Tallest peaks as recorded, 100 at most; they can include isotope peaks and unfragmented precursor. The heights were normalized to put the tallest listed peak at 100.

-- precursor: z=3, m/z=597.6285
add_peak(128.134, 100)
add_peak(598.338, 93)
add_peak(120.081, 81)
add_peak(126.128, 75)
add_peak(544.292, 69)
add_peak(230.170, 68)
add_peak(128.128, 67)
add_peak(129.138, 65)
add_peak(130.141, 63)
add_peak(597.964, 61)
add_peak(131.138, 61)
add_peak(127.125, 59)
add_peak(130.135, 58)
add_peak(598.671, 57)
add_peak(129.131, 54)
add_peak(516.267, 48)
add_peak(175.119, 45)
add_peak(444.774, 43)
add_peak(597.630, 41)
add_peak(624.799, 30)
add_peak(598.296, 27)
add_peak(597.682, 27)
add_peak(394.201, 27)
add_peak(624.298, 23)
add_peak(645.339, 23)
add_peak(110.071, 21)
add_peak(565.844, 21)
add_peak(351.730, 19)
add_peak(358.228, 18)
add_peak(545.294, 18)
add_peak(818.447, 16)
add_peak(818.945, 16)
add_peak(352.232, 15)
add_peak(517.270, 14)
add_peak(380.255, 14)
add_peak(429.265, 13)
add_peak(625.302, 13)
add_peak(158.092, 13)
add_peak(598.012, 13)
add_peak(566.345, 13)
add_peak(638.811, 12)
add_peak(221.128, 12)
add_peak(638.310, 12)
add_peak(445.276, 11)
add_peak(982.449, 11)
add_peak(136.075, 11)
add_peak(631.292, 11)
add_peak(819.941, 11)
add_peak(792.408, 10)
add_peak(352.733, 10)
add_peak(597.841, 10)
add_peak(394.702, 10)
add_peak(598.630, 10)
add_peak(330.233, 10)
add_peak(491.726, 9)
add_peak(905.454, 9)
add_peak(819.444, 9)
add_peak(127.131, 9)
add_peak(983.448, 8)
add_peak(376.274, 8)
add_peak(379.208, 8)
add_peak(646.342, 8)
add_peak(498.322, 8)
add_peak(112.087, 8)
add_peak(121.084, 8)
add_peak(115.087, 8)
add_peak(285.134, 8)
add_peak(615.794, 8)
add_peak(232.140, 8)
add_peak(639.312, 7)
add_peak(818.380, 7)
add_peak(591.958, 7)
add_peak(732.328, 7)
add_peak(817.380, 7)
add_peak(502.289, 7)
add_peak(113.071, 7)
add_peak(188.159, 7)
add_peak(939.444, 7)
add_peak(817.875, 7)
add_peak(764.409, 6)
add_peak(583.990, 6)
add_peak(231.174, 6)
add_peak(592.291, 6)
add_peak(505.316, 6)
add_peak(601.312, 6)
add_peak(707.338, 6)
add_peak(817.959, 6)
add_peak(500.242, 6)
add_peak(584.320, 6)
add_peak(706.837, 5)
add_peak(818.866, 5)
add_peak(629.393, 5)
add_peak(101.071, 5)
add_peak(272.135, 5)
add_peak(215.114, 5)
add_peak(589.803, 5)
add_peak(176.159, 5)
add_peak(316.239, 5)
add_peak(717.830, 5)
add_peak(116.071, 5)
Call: [TMT6plex]-QADTFPDRDHFGR [0.99]
Modified residues: a TMT 6/10/11-plex tag on the N-terminus
Calculated mass: 1789.8699 Da
Order taken from the database: P6-D7
Fragment matches:
* 128.134 = tag reporter
* 120.081 = imm(F)
* 126.128 = tag reporter
* 544.292 = b3
* 230.170 = tag ion
* 128.128 = tag reporter
* 129.138 = tag reporter
* 130.141 = tag reporter
* 597.964 = p+++ iso1
* 131.138 = tag reporter
* 127.125 = tag reporter
* 130.135 = tag reporter
* 129.131 = tag reporter
* 516.267 = y4
* 175.119 = y1
* 597.630 = p+++
* 624.799 = y10++ iso1
* 598.296 = p+++ iso2
* 394.201 = y6++
* 624.298 = y10++
* 645.339 = b4
* 110.071 = imm(H)
* 358.228 = b1
* 545.294 = b3 iso1
* 517.270 = y4 iso1
* 429.265 = b2
* 625.302 = y10++ iso2
* 158.092 = y1-NH3
* 638.811 = b9++ iso1
* 638.310 = b9++
* 982.449 = y8-NH3
* 631.292 = y5
* 792.408 = b5
* 394.702 = y6++ iso1
* 598.630 = p+++ iso3
* 330.233 = a1
* 491.726 = y8-NH3++
* 127.131 = tag reporter
* 983.448 = y8-NH3 iso1
* 379.208 = y3
* 646.342 = b4 iso1
* 112.087 = imm(R-NH3)
* 121.084 = imm(F) iso1
* 285.134 = int(HF)
* 232.140 = y2
* 639.312 = b9++ iso2
* 591.958 = p-NH3+++
* 764.409 = a5
* 231.174 = tag ion iso1
* 592.291 = p-NH3+++ iso1
* 707.338 = b10++ iso1
* 500.242 = y8++
* 706.837 = b10++
* 101.071 = imm(Q)
* 272.135 = int(DR)
* 215.114 = y2-NH3

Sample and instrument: The analysed material came from Mus musculus. Proteolytic enzyme: trypsin. Instrument and fragmentation method: Q Exactive Plus, HCD.